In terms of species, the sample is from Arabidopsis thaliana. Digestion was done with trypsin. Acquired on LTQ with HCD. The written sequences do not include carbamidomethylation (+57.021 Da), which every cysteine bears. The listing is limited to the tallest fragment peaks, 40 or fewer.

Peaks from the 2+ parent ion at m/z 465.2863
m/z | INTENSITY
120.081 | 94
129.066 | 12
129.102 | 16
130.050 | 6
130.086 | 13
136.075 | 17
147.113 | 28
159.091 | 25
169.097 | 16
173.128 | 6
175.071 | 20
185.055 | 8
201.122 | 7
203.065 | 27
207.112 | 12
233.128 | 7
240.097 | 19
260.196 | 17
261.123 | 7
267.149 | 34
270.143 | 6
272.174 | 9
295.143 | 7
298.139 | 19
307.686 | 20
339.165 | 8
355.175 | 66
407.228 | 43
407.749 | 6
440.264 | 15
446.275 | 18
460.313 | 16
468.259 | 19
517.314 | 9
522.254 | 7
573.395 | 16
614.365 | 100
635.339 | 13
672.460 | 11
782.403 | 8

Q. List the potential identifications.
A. EQVLSLLK
Est. probability: 99%
Not ruled out: none

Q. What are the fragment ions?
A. 129.10 (y(1)-H2O); 130.09 (y(1)-NH3); 147.11 (y(1)); 240.10 (b(2)-H2O); 260.20 (y(2)); 339.17 (b(3)-H2O); 460.31 (y(4)); 573.40 (y(5)); 672.46 (y(6))
Apparently also in the isolation window: FFIDPYK [z=2] - 295.14 (b(2)); 407.23 (y(3)); 522.25 (y(4)); 635.34 (y(5)); 782.40 (y(6))